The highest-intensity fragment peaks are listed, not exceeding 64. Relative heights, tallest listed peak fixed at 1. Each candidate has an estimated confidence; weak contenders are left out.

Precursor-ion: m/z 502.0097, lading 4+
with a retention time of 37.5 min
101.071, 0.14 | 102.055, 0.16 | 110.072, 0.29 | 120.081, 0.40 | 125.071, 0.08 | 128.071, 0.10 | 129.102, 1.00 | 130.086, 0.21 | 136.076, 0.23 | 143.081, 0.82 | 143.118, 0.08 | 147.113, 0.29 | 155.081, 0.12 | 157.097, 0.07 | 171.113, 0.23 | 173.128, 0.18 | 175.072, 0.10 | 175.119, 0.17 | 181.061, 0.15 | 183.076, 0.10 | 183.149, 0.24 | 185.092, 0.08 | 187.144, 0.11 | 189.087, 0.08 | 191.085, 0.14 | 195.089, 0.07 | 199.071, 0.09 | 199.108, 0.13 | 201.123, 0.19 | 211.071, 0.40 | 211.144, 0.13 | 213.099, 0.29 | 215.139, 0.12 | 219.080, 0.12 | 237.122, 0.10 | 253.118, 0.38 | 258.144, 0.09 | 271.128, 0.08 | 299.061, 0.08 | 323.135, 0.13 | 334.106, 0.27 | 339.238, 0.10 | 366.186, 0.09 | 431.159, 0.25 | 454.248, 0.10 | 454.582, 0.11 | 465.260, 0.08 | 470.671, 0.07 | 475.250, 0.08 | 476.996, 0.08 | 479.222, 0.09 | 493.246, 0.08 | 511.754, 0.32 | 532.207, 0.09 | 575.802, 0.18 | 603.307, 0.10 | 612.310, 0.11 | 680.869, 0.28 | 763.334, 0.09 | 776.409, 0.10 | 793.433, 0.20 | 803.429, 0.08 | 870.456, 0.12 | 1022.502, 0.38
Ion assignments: [(147.113, "y1"), (475.250, "y4"), (612.310, "y5"), (1022.502, "y9"), (511.754, "y9++"), (575.802, "y10++"), (680.869, "y12++"), (454.248, "y12+++"), (199.108, "b2"), (532.207, "b5"), (129.102, "y1-H2O"), (130.086, "y1-NH3"), (171.113, "a2"), (258.144, "a3"), (334.106, "int SMD"), (339.238, "int PIK"), (431.159, "int PSMD"), (101.071, "Q immonium"), (102.055, "E immonium"), (110.072, "H immonium"), (454.582, "y12+++ isotope")]
Best candidate: TPSMDIPIKPGQQHQAEK
Certainty: probable, 90%
Not ruled out: nothing close
Mods: none
Monoisotopic mass: 2004.0099 Da
Mass error: -0.1 ppm
Backbone bonds with an ion: 8 of 17
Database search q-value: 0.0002
From protein: DNA-directed RNA polymerase I subunit RPA1 (RpI1, P91875)
Protein positions: 1228-1245
Organism: Drosophila melanogaster
Precursor neutral mass: 2004.010 Da

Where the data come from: This sample is of Drosophila melanogaster origin. Peptides were generated by digestion with trypsin. Instrument = Q Exactive; fragmentation = HCD.